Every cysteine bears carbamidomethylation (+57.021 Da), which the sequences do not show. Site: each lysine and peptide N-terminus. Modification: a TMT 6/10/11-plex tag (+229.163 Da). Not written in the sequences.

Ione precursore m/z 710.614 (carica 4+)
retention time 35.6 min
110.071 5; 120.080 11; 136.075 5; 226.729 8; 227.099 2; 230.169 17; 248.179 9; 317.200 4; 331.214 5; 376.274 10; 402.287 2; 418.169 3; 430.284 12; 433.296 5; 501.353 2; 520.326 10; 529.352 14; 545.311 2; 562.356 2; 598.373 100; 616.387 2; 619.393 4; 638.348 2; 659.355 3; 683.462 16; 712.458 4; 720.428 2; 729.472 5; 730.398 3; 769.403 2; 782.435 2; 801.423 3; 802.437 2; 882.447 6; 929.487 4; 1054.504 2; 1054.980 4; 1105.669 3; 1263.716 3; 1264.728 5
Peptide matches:
  SIDGGAAAGFPESPEAAAEAGLVSGK with a sodium ion in place of a proton (+21.982 Da); the site is not settled (prob. 90%)
Measured neutral mass: 2838.427 Da
Peak identities:
| m/z | ion |
|---|---|
| 376.274 | y1+ |
| 433.296 | y2+ |
| 520.326 | y3+ |
| 619.393 | y4+ |
| 769.403 | y14++ |
| 882.447 | y16++ |
| 317.200 | b1+ |
| 430.284 | b2+ |
| 545.311 | b3+ |
| 659.355 | b5+ |
| 730.398 | b6+ |
| 801.423 | b7+ |
| 929.487 | b9+ |
| 402.287 | a2+ |
| 120.080 | immonium F |
| 230.169 | whole tag |
| 802.437 | b7+ iso1 |

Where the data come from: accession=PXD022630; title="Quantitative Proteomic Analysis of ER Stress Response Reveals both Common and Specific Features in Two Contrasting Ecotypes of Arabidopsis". The biological material was derived from Arabidopsis thaliana. Whole 9-day-old seedlings treated 12 h with 5 µg/mL tunicamycin or untreated; urea lysis, TCA precipitation, trypsin digestion, TMT labelling, high-pH reverse-phase fractionation, nanoLC-MS/MS on Q Exactive Plus. The sample: material: whole seedlings. Digestion enzyme: trypsin. Fragmentation: HCD.